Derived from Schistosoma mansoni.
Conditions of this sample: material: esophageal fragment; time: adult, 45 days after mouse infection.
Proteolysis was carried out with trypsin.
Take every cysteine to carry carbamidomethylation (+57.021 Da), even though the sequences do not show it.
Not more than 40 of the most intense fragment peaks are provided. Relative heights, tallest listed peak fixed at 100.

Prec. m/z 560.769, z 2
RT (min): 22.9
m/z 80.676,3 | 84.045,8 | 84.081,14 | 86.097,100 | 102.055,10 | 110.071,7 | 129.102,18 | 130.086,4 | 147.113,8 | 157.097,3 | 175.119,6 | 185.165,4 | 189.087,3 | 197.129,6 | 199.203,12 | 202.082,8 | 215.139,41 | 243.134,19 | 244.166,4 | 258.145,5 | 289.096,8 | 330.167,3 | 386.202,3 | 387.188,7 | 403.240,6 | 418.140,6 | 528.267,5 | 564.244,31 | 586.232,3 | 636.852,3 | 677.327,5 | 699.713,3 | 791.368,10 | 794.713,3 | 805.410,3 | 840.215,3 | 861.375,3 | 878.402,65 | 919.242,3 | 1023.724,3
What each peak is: y1 +K 147.113, y4 +CQE 564.244, y5 +I 677.327, y6 +N 791.368, y7 +S 878.402, b2 +LE 243.134, b3 +S 330.167, y1-H2O 129.102, y1-NH3 130.086, y2-H2O 258.145, y3-H2O 386.202, y3-NH3 387.188, y7-NH3 861.375, a2 215.139, internal-SN 202.082, internal-CQ 289.096, internal-CQE 418.140, imm(E-H2O) 84.045, imm(K-NH3) 84.081, imm(L/I) 86.097, imm(E) 102.055
Sequence: LESNICQEK
Conf.: high, 99%
Close rivals: none close
Mods: only the fixed ones
Formula: C45H77N13O18S
Monoisotopic mass: 1119.5230 Da
Observed mass: 1119.523 Da
Stretches of unproven order: L1-E2, C6-E8